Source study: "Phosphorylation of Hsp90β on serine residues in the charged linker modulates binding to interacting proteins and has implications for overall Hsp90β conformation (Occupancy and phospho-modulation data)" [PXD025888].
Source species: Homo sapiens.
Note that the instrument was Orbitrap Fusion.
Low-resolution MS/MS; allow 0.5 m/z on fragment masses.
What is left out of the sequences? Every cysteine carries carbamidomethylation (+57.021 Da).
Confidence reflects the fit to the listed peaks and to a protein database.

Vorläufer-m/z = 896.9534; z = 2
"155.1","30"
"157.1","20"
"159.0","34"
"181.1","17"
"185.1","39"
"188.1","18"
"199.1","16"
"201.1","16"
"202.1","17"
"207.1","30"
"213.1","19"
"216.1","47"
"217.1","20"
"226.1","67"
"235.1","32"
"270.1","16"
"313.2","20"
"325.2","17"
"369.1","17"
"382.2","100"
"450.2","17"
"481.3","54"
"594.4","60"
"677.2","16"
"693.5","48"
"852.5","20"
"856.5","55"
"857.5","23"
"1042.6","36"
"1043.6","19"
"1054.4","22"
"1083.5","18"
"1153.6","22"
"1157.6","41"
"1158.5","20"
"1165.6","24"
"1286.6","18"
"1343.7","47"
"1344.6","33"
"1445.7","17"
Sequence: FSNTGEDWYVLVGVAK[+8.0142], probability 0.99
Precursor mass error: -0.0 ppm; Matched intensity: 65%; From protein: Splicing factor 3B subunit 3 (SF3B3, Q15393); Organism: Homo sapiens; Neutral mass: 1791.892 Da; Residues the ladder does not order: F1-S2, N3-T4
Matched peaks: y1 (155.1), Imm-W (159.0), a2 (207.1), y2 (226.1), b2 (235.1), y3 (325.2), y4 (382.2), b4 (450.2), y5 (481.3), y6 (594.4), y7 (693.5), y8 (856.5), y8 isotope (857.5), y9 (1042.6), y9 isotope (1043.6), y10 (1157.6), y10 isotope (1158.5), y11 (1286.6), y12 (1343.7), y12 isotope (1344.6)